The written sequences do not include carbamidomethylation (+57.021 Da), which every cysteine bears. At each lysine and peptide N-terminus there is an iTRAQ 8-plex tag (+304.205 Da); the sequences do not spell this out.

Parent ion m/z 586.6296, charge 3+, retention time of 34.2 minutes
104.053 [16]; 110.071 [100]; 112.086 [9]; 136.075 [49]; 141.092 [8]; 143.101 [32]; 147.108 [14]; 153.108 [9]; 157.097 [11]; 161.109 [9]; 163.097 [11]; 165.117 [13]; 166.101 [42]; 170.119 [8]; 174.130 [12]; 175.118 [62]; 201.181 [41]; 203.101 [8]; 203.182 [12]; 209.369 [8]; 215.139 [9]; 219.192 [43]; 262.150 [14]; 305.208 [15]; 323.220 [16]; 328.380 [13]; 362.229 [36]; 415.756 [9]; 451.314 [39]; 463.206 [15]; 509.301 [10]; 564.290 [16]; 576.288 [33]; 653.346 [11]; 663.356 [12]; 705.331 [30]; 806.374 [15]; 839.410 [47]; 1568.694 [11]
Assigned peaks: 175.118 (y1), 463.206 (y3), 576.288 (y4), 705.331 (y5), 806.374 (y6), 362.229 (b1), 509.301 (b2), 653.346 (b4), 839.410 (b6), 112.086 (imm(R-17)), 305.208 (tag ion)
Leading candidate: GFSGADLTEICQR
Certainty: high
Alternative assignments: -
PTMs: only the fixed ones
Molecular formula: C67[13C]7H120N21[15N]O25S
Monoisotopic mass: 1756.8721 Da
Precursor error: -2.9 ppm
Intensity explained: 33%
Backbone bonds with an ion: 9 of 12
Specificity: one end was not made by the enzyme
Order not fixed by the main ion series: S3-G4, A5-D6, C11-Q12

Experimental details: Enzymatic digestion was performed using trypsin. Acquired on Q Exactive.